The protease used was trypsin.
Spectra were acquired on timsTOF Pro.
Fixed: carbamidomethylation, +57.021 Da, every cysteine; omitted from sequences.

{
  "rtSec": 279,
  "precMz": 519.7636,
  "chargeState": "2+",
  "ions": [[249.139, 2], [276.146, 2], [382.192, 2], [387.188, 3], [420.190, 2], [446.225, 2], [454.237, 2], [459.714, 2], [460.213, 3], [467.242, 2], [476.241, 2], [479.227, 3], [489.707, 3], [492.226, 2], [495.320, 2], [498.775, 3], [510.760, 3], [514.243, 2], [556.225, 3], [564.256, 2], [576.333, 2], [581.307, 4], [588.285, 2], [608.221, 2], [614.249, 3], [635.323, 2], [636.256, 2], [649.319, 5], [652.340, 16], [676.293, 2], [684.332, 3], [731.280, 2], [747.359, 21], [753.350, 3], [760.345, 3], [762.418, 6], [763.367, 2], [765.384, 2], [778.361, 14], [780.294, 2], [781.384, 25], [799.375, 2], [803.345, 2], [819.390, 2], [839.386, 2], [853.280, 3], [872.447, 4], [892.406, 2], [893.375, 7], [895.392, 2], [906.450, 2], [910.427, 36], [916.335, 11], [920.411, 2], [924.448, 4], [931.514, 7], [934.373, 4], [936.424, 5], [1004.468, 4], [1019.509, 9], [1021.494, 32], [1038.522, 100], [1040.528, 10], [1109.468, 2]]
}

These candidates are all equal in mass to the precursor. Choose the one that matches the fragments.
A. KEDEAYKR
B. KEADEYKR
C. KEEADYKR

Candidate C. Tally of matched b and y ions: 2 for A, 2 for B and 5 for C.

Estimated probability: 95%
Peak assignments:
581.307 → y4
652.340 → y5
781.384 → y6
910.427 → y7
387.188 → b3
763.367 → y6-H2O
382.192 → y6-H2O²⁺
556.225 → b5-NH3
510.760 → p-H2O²⁺
1038.522 → p